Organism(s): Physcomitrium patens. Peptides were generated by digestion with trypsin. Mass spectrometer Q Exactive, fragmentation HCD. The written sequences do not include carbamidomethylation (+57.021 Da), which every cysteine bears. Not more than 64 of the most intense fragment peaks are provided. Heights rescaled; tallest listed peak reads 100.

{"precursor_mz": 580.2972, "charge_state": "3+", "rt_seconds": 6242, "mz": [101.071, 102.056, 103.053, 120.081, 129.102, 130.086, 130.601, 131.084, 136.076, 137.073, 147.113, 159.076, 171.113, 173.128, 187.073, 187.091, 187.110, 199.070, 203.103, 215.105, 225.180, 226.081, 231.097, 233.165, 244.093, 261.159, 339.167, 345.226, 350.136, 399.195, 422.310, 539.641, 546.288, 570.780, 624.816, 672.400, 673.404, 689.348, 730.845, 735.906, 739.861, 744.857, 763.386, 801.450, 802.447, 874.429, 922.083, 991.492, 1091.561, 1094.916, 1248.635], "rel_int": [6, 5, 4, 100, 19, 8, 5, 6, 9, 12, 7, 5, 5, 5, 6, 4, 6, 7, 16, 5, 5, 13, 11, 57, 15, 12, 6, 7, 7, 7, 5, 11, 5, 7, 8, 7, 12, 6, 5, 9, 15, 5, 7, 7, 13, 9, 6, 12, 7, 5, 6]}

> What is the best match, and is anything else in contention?
FLTEGTVDINHLHDK - 99%

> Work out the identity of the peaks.
102.056	immonium E
120.081	immonium F
129.102	y1-H2O
130.086	y1-NH3
147.113	y1
159.076	internal-GT
187.073	internal-EG
203.103	internal-TE-CO
231.097	internal-TE
233.165	a2
261.159	b2
399.195	y3
624.816	y11^2+
689.348	y12^2+
739.861	y13^2+
763.386	y6
991.492	y8
1248.635	y11